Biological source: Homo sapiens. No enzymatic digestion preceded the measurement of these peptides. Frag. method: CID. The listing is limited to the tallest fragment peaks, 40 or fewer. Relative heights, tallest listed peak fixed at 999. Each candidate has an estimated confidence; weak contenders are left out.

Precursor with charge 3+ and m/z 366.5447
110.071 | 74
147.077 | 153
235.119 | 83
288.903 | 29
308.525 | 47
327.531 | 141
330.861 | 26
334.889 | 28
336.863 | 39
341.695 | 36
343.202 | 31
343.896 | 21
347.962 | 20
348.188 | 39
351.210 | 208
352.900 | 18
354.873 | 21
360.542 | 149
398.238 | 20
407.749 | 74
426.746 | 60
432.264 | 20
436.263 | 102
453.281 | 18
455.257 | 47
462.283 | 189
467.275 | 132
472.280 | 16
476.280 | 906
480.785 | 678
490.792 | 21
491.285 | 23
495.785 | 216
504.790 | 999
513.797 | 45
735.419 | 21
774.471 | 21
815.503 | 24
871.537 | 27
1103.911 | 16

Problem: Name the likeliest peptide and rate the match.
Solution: HPKYRIGVGA 0.99

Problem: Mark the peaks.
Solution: H immonium (110.071), y2 (147.077), b2 (235.119), b5(2+) (341.695), prec-H2O(3+) (360.542), b6(2+) (398.238), b7(2+) (426.746), y8(2+) (432.264), b8-H2O(2+) (467.275), b8(2+) (476.280), y9(2+) (480.785), b9-H2O(2+) (495.785), b9(2+) (504.790), y7 (735.419)

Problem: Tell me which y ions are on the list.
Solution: y2, y7, y8 and y9.

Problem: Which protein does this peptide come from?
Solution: Core histone macro-H2A.1 (MACROH2A1, O75367), residues 36 to 45.

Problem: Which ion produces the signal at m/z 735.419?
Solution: The signal at m/z 735.419 is annotated y7: the last 7 residues (YRIGVGA), charge 1+.

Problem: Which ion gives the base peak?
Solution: The annotation at m/z 504.790 is b9(2+), which stands for the first 9 residues (HPKYRIGVG), charge 2+.